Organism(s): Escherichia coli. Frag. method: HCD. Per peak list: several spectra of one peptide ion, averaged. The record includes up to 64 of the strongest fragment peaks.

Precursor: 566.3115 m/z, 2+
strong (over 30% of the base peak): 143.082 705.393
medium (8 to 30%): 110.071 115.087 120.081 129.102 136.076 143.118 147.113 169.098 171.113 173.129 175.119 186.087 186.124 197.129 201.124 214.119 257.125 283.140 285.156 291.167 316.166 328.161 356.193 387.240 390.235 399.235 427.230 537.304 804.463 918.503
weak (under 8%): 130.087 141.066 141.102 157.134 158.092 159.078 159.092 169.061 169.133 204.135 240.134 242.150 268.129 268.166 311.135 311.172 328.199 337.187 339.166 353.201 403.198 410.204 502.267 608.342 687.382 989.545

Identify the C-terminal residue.
K = lysine.

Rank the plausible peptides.
AAANVPAFVSGK 99%

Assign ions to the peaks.
115.087 is a2 | 120.081 is immonium F | 129.102 is y1-H2O | 130.087 is y1-NH3 | 141.102 is int PA-CO | 143.082 is b2 | 147.113 is y1 | 158.092 is int AN-CO | 169.098 is int PA | 169.133 is int VP-CO | 186.087 is int AN | 186.124 is a3 | 197.129 is int VP | 204.135 is y2 | 214.119 is b3 | 257.125 is int AAN | 268.166 is int VPA | 285.156 is int ANV | 291.167 is y3 | 311.135 is b4-NH3 | 311.172 is int NVP | 316.166 is int PAF | 328.161 is b4 | 353.201 is y7^2+ | 356.193 is int AANV | 390.235 is y4 | 399.235 is a5 | 410.204 is b5-NH3 | 427.230 is b5 | 502.267 is int PAFVS | 537.304 is y5 | 608.342 is y6 | 687.382 is y7-H2O | 705.393 is y7 | 804.463 is y8 | 918.503 is y9 | 989.545 is y10

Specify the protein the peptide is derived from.
DNA-binding protein HU-alpha (hupA, P0ACF0), residues 72 to 83.